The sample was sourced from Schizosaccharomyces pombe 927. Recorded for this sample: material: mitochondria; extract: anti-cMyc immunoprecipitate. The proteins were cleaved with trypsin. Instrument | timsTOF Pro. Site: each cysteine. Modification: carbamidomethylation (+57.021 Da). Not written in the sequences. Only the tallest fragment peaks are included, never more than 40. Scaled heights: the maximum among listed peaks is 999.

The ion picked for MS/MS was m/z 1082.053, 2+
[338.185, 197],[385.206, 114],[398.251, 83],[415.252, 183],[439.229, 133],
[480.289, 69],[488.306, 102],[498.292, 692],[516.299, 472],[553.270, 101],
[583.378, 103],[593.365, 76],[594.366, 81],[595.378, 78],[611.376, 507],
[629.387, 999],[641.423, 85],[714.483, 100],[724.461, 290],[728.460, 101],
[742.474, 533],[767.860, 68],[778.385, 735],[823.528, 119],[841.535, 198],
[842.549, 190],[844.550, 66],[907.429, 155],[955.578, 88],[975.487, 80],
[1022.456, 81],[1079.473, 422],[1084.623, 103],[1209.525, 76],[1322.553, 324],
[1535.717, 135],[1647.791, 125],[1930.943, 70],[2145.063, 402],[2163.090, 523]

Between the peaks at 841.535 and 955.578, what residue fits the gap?
Observed difference: 114.043. Matching residue: asparagine (N). Residue mass: 114.043.

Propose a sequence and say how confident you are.
- TLTSLIIVNEGDEPQNTYR, 0.99

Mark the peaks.
338.185 = y2+, 385.206 = b4-H2O+, 415.252 = int. LTSL, 439.229 = y3+, 488.306 = a5+, 498.292 = b5-H2O+, 516.299 = b5+, 553.270 = y4+, 611.376 = b6-H2O+, 629.387 = b6+, 724.461 = b7-H2O+, 742.474 = b7+, 767.860 = y13++, 778.385 = y6+, 823.528 = b8-H2O+, 841.535 = b8+, 907.429 = y7+, 955.578 = b9+, 1022.456 = y8+, 1079.473 = y9+, 1084.623 = b10+, 1322.553 = y11+, 1647.791 = y14+, 1930.943 = y17-H2O+, 2163.090 = parent+

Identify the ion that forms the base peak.
Ion: b6+. m/z: 629.387. Corresponds to the first 6 residues (TLTSLI), charge 1+.

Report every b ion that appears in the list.
b5, b6, b7, b8, b9 and b10.

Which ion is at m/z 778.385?
m/z 778.385: y6+, the last 6 residues (PQNTYR), charge 1+.